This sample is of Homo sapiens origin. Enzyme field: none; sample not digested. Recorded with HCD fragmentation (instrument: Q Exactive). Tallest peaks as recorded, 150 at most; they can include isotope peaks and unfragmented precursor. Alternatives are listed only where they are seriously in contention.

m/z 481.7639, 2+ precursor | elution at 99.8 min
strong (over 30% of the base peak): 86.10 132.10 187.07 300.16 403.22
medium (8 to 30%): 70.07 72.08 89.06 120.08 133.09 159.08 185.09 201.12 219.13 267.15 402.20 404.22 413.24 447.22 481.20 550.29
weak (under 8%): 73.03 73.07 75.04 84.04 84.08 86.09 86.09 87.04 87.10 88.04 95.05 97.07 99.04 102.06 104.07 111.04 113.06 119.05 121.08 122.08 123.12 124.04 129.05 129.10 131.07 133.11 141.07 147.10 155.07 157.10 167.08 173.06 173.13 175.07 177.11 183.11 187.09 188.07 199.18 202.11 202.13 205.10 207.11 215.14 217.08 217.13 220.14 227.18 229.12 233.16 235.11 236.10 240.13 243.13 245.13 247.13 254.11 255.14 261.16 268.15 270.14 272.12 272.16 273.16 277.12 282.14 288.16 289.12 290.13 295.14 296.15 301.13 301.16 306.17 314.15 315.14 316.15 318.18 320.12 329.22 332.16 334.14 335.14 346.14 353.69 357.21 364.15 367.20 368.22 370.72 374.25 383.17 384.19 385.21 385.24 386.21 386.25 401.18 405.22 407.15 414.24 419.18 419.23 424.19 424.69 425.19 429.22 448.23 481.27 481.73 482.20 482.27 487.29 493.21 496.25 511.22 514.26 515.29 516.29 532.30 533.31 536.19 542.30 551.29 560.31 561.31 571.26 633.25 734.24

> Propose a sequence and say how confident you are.
#1 GELLFPSSL (99%)

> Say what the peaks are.
86.10 [L/I immonium]; 403.22 [y4]; 300.16 [b3]; 132.10 [y1]; 187.07 [b2]; 550.29 [y5]; 219.13 [y2]; 120.08 [F immonium]; 70.07 [P immonium]; 201.12 [y2-18]; 185.09 [internal PS]; 159.08 [a2]; 413.24 [b4]; 404.22 [y4+i]; 272.16 [a3]; 254.11 [internal PSS-18]; 245.13 [internal FP]; 385.21 [y4-18]; 551.29 [y5+i]; 306.17 [y3]; 175.07 [internal SS]; 272.12 [internal PSS]; 301.16 [b3+i]; 332.16 [internal FPS]; 227.18 [internal LL]; 217.13 [internal FP-28]; 560.31 [b5]; 157.10 [internal PS-28]; 199.18 [internal LL-28]; 385.24 [a4]; 87.10 [L/I immonium+i]; 102.06 [E immonium]; 261.16 [internal LF]; 133.11 [y1+i]; 243.13 [internal EL]; 288.16 [y3-18]; 167.08 [internal PS-18]; 188.07 [b2+i]; 233.16 [internal LF-28]; 374.25 [internal LLF]; 84.04 [E-18 immonium]; 314.15 [internal FPS-18]; 542.30 [b5-18]; 121.08 [F immonium+i]; 414.24 [b4+i]; 220.14 [y2+i]; 386.21 [y4-18+i]; 561.31 [b5+i]; 215.14 [internal EL-28]; 282.14 [b3-18]; 273.16 [a3+i]; 386.25 [a4+i]; 202.13 [y2-18+i]

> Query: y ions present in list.
y1, y2, y3, y4 and y5.

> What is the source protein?
Nuclear pore complex protein Nup214 (NUP214, P35658), residues 1318 to 1326.

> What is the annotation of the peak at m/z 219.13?
The peak at m/z 219.13 belongs to y2, i.e. the last 2 residues (SL), charge 1+.

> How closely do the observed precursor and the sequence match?
By calculation the m/z is 481.7633, which means an error of +1.2 ppm.